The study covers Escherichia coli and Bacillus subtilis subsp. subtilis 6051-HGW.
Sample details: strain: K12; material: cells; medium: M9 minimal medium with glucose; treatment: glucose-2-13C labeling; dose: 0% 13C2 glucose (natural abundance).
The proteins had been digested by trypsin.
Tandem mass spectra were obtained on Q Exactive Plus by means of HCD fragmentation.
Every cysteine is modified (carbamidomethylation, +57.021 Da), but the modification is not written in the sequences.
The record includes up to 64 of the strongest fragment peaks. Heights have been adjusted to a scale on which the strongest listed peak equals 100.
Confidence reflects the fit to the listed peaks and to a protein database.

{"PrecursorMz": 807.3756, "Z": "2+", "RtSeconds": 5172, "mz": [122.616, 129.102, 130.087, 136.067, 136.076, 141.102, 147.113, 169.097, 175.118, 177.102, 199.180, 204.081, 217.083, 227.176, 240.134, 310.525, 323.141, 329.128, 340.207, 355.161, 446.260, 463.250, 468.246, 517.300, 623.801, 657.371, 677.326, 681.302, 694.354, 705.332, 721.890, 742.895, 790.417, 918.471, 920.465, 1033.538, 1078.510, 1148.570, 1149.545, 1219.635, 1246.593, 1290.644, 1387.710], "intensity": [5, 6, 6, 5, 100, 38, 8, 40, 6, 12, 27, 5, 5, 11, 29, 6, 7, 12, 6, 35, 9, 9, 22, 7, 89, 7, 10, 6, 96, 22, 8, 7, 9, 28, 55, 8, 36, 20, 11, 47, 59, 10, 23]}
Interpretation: GFYPACGALCAGIEK
Match confidence: 99%
Chemical formula: C71H108N18O21S2; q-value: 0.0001; Protein match: Ribonucleotide monophosphatase NagD (nagD, P0AF25); Species: Escherichia coli; Order not shown by the fragments: G1-F2, G7-A8, G12-E14
Identified fragments: y1-H2O (129.10), y1-NH3 (130.09), immonium Y (136.08), int(PA-CO) (141.10), y1 (147.11), int(PA) (169.10), a2 (177.10), int(PAC) (329.13), y4 (446.26), y5 (517.30), y12^2 (623.80), y6 (677.33), y13^2 (705.33), y7 (790.42), y9 (918.47), y10 (1078.51), y11 (1149.55), y12 (1246.59)